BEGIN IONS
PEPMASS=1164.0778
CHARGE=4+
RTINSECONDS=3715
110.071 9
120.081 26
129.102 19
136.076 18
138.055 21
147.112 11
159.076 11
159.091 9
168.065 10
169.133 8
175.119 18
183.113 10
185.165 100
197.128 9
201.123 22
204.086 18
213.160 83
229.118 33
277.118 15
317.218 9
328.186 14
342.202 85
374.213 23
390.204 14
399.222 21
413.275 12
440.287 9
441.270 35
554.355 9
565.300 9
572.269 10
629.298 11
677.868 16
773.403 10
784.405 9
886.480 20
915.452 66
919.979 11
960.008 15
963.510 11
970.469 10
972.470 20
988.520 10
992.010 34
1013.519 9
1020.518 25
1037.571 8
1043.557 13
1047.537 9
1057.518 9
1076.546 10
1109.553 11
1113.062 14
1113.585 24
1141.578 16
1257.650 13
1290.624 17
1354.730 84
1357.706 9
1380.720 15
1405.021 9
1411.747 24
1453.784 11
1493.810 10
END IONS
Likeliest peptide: no reliable match
Precursor neutral mass: 4652.282 Da

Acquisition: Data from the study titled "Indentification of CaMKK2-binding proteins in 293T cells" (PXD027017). The specimen is from Homo sapiens. Sample details: strain: HEK293T; material: cells; genotype: overexpression of Flag-CaMKK2; treatment: pull-down with bait Flag-CaMKK2; extract: anti-Flag immunoprecipitate. The digesting enzyme was trypsin. Measured on Q Exactive (HCD).